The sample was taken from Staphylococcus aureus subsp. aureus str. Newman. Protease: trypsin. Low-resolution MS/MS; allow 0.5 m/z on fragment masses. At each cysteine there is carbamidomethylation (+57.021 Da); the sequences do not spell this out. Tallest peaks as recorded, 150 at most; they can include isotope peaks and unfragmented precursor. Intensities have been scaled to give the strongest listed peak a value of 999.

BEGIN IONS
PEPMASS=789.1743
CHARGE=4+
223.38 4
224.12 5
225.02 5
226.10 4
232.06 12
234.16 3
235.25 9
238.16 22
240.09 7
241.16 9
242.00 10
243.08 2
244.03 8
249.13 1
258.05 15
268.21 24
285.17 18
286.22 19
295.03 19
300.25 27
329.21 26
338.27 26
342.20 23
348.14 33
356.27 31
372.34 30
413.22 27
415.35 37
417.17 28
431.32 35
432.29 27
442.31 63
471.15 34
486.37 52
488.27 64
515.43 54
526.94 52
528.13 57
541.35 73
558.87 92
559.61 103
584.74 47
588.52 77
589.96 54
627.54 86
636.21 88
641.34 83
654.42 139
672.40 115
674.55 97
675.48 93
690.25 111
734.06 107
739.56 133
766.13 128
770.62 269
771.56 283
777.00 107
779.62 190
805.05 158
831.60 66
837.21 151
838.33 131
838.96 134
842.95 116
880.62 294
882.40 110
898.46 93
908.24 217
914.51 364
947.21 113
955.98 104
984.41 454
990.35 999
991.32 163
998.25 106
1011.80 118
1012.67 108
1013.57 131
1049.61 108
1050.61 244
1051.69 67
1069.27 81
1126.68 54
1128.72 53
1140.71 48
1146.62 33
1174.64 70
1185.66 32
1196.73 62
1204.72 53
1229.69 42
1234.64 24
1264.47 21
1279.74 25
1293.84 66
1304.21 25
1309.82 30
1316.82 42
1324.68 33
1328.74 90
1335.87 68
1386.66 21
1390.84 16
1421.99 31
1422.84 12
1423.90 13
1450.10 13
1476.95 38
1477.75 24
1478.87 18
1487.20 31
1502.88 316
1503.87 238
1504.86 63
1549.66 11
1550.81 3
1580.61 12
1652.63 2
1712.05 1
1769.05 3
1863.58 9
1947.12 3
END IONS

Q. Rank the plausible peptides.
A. ALDLTLLVNDK[Label:13C(6)15N(2)]DASPTVTAFK[Label:13C(6)15N(2)]PNTNDEVK[Label:13C(6)15N(2)] (secure, 99%)

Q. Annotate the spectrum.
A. 300.25 is b3; 413.22 is b4; 627.54 is b6; 690.25 is y19-H2O+++ or y12++; 739.56 is b14++; 882.40 is y16++; 914.51 is y25+++; 990.35 is y27+++; 1050.61 is b10-H2O; 1051.69 is b10-H2O M+1; 1204.72 is b11; 1264.47 is y23++; 1328.74 is b25++; 1947.12 is b19

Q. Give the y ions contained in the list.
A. y16, y23, y25 and y27.

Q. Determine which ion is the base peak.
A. m/z 990.35 = y27+++; the last 27 residues (DLTLLVNDKDASPTVTAFKPNTNDEVK), charge 3+.

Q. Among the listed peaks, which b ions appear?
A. b3, b4, b6, b11, b14, b19 and b25.